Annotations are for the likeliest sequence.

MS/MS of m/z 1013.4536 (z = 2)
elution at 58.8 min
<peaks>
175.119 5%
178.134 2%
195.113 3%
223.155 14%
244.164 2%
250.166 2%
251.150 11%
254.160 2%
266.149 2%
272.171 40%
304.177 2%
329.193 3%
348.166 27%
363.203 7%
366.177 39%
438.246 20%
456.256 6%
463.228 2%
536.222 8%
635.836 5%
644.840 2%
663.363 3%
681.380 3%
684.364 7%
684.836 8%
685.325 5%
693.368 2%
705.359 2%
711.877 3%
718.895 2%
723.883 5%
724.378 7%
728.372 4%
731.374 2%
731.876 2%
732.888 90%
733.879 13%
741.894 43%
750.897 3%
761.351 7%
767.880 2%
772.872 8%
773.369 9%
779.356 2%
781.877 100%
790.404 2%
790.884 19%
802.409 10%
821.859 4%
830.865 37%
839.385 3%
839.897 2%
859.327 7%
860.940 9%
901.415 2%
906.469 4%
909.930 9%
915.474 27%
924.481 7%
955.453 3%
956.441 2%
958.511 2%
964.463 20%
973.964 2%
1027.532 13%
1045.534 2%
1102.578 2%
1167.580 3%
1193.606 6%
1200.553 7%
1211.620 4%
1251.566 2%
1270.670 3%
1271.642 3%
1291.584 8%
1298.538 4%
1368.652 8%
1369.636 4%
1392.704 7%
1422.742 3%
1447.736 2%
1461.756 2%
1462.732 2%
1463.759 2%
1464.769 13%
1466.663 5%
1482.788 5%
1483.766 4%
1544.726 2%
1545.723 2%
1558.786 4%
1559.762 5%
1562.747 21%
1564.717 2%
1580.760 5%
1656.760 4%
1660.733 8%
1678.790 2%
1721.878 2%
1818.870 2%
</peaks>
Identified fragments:
- 175.119: y1 +R
- 272.171: y2 +P
- 536.222: y4 +PS(+79.97)
- 859.327: y6 +RS(+79.97)
- 1298.538: y10
- 1660.733: y14
- 830.865: y14++
- 251.150: b2 +HI
- 366.177: b3 +D
- 463.228: b4 +P
- 728.372: b7 +PPA
- 1167.580: b11
- 254.160: y2-H2O
- 438.246: y4-H3PO4
- 761.351: y6-H3PO4
- 1200.553: y10-H3PO4
- 1368.652: y12-H3PO4
- 1562.747: y14-H3PO4
- 781.877: y14-H3PO4++
- 821.859: y14-H2O++
- 839.385: y15-H3PO4++
- 348.166: b3-H2O
- 1392.704: b13-H3PO4
- 1656.760: b15-H3PO4
- 223.155: a2
- 964.463: precursor-H3PO4++
- 195.113: int PP
- 266.149: int PPA
- 363.203: int PPPA
Potential peptides:
- HIDPPPAPVQDRS(+79.97)PS(+79.97)PR - very strong
Formula: C81H130N26O31P2; Theoretical neutral mass: 2024.8871 Da; Error: +2.8 ppm; Neutral mass: 2024.893 Da

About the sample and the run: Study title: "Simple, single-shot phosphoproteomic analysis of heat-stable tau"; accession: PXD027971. Species listed for the study: Macaca mulatta and Rattus norvegicus. Sample details: material: dorsolateral prefrontal cortex; time: 25.3 years of age; age group: aged; extract: heat-stable fraction, TiO2 phosphopeptide enrichment. The sample was digested using trypsin. Data acquired on Q Exactive.